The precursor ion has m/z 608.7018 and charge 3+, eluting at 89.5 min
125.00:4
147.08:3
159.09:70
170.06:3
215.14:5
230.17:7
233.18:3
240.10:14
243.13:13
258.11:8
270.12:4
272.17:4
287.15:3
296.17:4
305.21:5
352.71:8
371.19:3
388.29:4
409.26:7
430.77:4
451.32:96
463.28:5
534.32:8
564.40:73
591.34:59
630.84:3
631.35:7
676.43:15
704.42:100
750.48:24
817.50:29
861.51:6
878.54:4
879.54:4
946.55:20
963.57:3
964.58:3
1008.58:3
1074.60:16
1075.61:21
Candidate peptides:
- [TMTpro]-GTAGLLEQWLK[TMTpro] (0.99)
Mods: a TMTpro tag on the N-terminus and a TMTpro tag on K11; Calculated monoisotopic mass: 1823.0802 Da; Precursor mass error: +1.8 ppm; Backbone bonds with an ion: 9 of 10; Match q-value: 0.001; Protein: Abasic site processing protein HMCES (HMCES, Q96FZ2); Organism: Homo sapiens; Observed mass: 1823.084 Da; Residues whose order the peaks leave open: G1-T2
Assigned peaks: 704.42 [b5], 451.32 [y1], 564.40 [y2], 159.09 [Imm-W], 591.34 [b4], 817.50 [b6], 750.48 [y3], 1075.61 [b8 isotope], 946.55 [b7], 1074.60 [b8], 676.43 [a5], 240.10 [internal EQ-H2O], 243.13 [internal LE], 534.32 [b3], 258.11 [internal EQ], 861.51 [y4-NH3], 305.21 [cleaved tag], 463.28 [b2], 215.14 [internal LE-CO], 879.54 [y4 isotope], 878.54 [y4], 371.19 [internal LEQ]

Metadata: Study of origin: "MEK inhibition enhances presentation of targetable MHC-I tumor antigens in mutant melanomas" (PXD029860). The material is from Homo sapiens. Recorded for this sample: strain: SK-MEL-28; material: melanoma cells. The protease here was trypsin. MS2 spectra: HCD, acquired on Orbitrap Exploris 480.